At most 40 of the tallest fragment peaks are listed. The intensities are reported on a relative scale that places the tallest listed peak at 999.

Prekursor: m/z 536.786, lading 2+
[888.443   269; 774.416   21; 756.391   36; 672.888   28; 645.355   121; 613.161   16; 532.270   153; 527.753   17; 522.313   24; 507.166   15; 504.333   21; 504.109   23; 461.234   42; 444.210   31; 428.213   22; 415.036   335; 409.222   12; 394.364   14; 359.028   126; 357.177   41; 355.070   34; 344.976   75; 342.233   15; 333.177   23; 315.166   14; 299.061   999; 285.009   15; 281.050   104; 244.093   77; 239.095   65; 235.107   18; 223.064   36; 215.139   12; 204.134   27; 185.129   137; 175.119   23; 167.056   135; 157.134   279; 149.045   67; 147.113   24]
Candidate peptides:
  ALDQLAQEGK [99%]
Matched intensity: 34%
Bonds covered: 7 of 9
Source protein: Homologous-pairing protein 2 homolog (Psmc3ip, O35047)
Position in protein: 50-59
Neutral mass: 1071.557 Da
Fragment matches:
147.113 → y1
157.134 → a2
185.129 → b2
204.134 → y2
315.166 → y3-18
333.177 → y3
357.177 → int(LDQ)
428.213 → b4
444.210 → y4-17
461.234 → y4
532.270 → y5
645.355 → y6
756.391 → y7-17
888.443 → y8

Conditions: Species sampled: Mus musculus. Sample details: material: RNA pull-down eluate from differentiated neuronal cell lysate; extract: desthiobiotinylated RNA affinity purification. Enzyme used for proteolysis: trypsin. Source instrument: Q Exactive HF. Fragments with a clear isotope pattern were recalculated as singly charged ions.